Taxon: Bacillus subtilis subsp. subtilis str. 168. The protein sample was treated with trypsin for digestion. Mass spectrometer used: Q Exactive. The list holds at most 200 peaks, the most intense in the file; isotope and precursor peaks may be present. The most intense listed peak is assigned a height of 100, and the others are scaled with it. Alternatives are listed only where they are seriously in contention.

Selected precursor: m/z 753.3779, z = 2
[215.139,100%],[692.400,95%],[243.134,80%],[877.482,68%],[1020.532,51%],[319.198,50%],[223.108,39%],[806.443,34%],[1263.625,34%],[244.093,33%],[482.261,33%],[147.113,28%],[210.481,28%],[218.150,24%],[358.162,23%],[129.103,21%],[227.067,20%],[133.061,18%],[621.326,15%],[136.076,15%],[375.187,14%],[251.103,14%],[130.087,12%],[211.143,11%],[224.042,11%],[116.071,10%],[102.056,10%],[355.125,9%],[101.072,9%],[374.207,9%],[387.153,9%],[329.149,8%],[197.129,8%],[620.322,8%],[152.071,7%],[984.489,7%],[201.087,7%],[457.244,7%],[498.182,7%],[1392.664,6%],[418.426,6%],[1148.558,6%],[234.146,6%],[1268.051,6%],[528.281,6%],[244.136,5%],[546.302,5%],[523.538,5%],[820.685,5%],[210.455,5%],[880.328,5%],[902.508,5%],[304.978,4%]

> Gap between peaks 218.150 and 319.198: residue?
Subtraction gives 101.048, which matches the residue mass of threonine (T) (101.048).

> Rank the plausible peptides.
IEDQE(me)ANPLYTAK
Estimated confidence: fairly high

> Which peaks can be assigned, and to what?
Q immonium (101.072), E immonium (102.056), y1-H2O (129.103), y1-NH3 (130.087), Y immonium (136.076), y1 (147.113), internal-PL (211.143), a2 (215.139), y2 (218.150), b2 (243.134), internal-DQ (244.093), b2 isotope (244.136), y3 (319.198), b3 (358.162), internal-PLY (374.207), internal-DQE(me) (387.153), y4 (482.261), y6 (692.400), y7 (806.443), y8 (877.482), y9 (1020.532), y11 (1263.625), y12 (1392.664)

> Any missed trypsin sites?
No site was missed.

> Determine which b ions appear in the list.
b2 and b3.